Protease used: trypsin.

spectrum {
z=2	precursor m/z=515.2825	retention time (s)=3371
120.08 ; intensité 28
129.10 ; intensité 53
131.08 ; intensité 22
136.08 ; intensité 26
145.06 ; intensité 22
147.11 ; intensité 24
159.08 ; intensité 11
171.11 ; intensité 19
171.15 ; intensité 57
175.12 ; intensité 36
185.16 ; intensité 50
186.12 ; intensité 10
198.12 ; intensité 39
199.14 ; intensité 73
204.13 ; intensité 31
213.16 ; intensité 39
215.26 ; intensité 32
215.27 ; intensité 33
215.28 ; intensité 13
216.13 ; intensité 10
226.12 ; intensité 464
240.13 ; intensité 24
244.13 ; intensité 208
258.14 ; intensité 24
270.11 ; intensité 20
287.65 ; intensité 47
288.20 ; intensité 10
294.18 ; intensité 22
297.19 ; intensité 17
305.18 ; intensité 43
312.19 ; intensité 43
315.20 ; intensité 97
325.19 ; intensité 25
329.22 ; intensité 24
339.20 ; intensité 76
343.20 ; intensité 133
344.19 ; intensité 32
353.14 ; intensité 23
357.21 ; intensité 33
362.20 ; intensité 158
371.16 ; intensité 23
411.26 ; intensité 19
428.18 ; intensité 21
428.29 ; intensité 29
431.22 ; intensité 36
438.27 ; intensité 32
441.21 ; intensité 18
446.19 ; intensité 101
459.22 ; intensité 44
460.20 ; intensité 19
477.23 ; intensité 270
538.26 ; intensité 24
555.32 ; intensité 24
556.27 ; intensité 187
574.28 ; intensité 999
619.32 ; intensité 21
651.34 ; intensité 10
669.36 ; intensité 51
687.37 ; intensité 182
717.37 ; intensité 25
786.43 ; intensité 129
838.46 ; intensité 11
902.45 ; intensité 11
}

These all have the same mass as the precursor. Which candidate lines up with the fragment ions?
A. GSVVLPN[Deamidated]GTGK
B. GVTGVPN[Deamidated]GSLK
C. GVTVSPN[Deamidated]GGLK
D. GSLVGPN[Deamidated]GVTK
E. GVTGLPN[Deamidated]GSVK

A, GSVVLPN[Deamidated]GTGK. b and y ions matched to peaks: 13 for A, 2 for B, 3 for C, 4 for D and 2 for E.

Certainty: very high, 99%
Ion assignments: 147.11 (y1 +K) | 204.13 (y2 +G) | 305.18 (y3 +T) | 362.20 (y4 +G) | 477.23 (y5 +N[Deamidated]) | 574.28 (y6 +P) | 287.65 (y6(2+)) | 687.37 (y7 +L) | 344.19 (y7(2+)) | 786.43 (y8 +V) | 145.06 (b2 +GS) | 244.13 (b3 +V) | 343.20 (b4 +V) | 129.10 (y1-H2O) | 186.12 (y2-H2O) | 459.22 (y5-H2O) | 460.20 (y5-NH3) | 556.27 (y6-H2O) | 669.36 (y7-H2O) | 226.12 (b3-H2O) | 325.19 (b4-H2O) | 438.27 (b5-H2O) | 216.13 (a3) | 315.20 (a4) | 131.08 (internal-GT-CO) | 159.08 (internal-GT) | 171.15 (internal-VV-CO) | 185.16 (internal-VL-CO) | 199.14 (internal-VV) | 213.16 (internal-VL) | 270.11 (internal-PN[Deamidated]G) | 371.16 (internal-PN[Deamidated]GT) | 428.18 (internal-PN[Deamidated]GTG)